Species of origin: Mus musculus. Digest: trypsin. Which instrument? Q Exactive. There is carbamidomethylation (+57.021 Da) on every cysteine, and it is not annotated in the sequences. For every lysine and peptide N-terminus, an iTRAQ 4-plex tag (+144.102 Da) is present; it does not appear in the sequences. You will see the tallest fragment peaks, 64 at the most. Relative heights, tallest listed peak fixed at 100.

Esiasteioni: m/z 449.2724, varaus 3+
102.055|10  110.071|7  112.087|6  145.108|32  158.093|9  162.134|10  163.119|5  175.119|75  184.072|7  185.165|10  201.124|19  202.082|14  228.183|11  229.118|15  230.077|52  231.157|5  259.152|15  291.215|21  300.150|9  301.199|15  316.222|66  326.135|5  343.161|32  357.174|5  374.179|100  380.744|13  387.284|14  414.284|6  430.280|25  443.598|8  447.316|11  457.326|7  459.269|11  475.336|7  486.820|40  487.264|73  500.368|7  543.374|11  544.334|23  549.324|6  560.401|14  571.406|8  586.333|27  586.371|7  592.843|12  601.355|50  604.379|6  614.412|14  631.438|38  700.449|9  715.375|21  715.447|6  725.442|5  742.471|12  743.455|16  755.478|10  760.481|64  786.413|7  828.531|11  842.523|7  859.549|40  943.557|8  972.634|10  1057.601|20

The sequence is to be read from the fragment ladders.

Precursor: m/z 449.2724; charge: 3+; neutral mass: 1344.795 Da.

Start at 19.018 (water plus a proton) and follow the y series from the C-terminus:
y1 175.119: +156.101 = R
y2 447.316: +272.197 = K(+144.10)
y3 560.401: +113.085 = L/I
y4 631.438: +71.037 = A
y5 760.481: +129.043 = E
y6 859.549: +99.068 = V
y7 972.634: +113.085 = L/I
What is left from the last y ion to MH+: 373.17 = a gap that may be D + N, after taking off the terminal +144.10 (this step gives no order)

In the b series, reading runs from the N-terminus and begins at a proton (1.007):
b1 259.152: +258.145 = N with the terminal +144.10
b2 374.179: +115.027 = D
b3 487.264: +113.085 = L/I
b4 586.333: +99.069 = V
b5 715.375: +129.042 = E
b6 786.413: +71.038 = A
Remaining mass between the last b ion and MH+ - H2O: 541.38 = residues not identified by this step

The matching sequence is NDLVEALKR, which has a calculated mass of 1344.797 Da. Note that the steps do not separate L from I.

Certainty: almost certain, 99%
Interpreted peaks:
| m/z | ion |
|---|---|
| 175.119 | y1 |
| 447.316 | y2 |
| 560.401 | y3 |
| 631.438 | y4 |
| 316.222 | y4(2+) |
| 760.481 | y5 |
| 380.744 | y5(2+) |
| 859.549 | y6 |
| 430.280 | y6(2+) |
| 972.634 | y7 |
| 486.820 | y7(2+) |
| 544.334 | y8(2+) |
| 259.152 | b1 |
| 374.179 | b2 |
| 487.264 | b3 |
| 586.333 | b4 |
| 715.375 | b5 |
| 786.413 | b6 |
| 158.093 | y1-NH3 |
| 543.374 | y3-NH3 |
| 614.412 | y4-NH3 |
| 742.471 | y5-H2O |
| 743.455 | y5-NH3 |
| 842.523 | y6-NH3 |
| 231.157 | a1 |
| 459.269 | a3 |
| 443.598 | p-NH3(3+) |
| 201.124 | int DL-CO |
| 229.118 | int DL |
| 457.326 | int ALK |
| 586.371 | int EALK |
| 102.055 | immonium E |
| 112.087 | immonium R-NH3 |
| 145.108 | whole tag |